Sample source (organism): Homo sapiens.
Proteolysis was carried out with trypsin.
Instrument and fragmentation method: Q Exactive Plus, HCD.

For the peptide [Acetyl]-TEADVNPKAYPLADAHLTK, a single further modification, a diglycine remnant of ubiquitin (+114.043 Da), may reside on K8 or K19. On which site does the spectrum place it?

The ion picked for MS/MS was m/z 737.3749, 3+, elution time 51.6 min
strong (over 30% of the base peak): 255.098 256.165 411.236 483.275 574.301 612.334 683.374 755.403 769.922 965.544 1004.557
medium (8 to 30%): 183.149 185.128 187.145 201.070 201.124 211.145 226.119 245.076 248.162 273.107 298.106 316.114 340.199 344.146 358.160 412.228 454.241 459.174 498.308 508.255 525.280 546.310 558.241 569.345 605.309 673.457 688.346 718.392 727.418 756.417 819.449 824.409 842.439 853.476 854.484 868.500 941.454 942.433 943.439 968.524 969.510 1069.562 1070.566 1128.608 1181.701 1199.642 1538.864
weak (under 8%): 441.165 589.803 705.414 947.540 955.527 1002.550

With the modification at K8, the peptide reads [Acetyl]-TEADVNPK[GG]AYPLADAHLTK. What is seen for y9 2+ at 483.275, y7 at 755.403 and y9 at 965.544 fits K8 and does not fit K19.

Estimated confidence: 99%
Peak annotations: 183.149 is int(PL-CO) | 185.128 is int(LA) | 211.145 is int(PL) | 248.162 is y2 | 255.098 is b2-H2O | 273.107 is b2 | 298.106 is int(EAD-H2O) | 316.114 is int(EAD) | 340.199 is int(PK[GG]) | 344.146 is b3 | 411.236 is int(PK[GG]A) | 441.165 is b4-H2O | 454.241 is int(NPK[GG]) | 459.174 is b4 | 483.275 is y9 2+ | 498.308 is y4 | 525.280 is int(NPK[GG]A) | 558.241 is b5 | 569.345 is y5 | 574.301 is int(PK[GG]AY) | 605.309 is int(PLADAH) | 755.403 is y7 | 769.922 is y13 2+ | 947.540 is y9-H2O | 965.544 is y9 | 969.510 is y17 2+ | 1128.608 is y10 | 1199.642 is y11